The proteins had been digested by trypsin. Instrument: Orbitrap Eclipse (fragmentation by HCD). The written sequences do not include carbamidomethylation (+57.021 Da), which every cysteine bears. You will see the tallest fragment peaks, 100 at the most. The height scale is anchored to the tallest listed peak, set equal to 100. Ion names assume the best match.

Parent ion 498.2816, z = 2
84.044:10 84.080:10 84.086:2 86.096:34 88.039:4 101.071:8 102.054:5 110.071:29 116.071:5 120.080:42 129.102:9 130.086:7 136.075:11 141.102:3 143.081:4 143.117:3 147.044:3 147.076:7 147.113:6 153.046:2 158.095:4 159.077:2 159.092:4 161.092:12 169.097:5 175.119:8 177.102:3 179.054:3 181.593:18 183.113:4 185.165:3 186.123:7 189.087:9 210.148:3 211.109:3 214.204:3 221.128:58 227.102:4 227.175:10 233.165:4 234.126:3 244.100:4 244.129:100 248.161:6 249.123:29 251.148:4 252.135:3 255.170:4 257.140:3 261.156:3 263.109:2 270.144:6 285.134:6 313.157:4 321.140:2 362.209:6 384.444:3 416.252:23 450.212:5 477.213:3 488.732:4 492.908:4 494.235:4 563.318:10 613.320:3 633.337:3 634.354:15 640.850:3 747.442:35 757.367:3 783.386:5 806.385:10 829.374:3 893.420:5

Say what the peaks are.
mz,ion
147.113,y1 +K
248.161,y2 +T
416.252,y4 +PA
563.318,y5 +F
634.354,y6 +A
747.442,y7 +L
249.123,b2 +TF
362.209,b3 +L
129.102,y1-H2O
130.086,y1-NH3
221.128,a2
252.135,int(PAT-H2O)
270.144,int(PAT)
84.080,imm K-NH3
86.096,imm L/I
120.080,imm F

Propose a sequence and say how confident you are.
TFLAFPATK
Match probability: 0.99
Runners-up: none in contention

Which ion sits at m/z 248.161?
Peak m/z 248.161 -> y2: the last 2 residues (TK), charge 1+.

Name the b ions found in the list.
b2 and b3.

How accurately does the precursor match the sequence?
The expected m/z is 498.2817, making the error -0.1 ppm.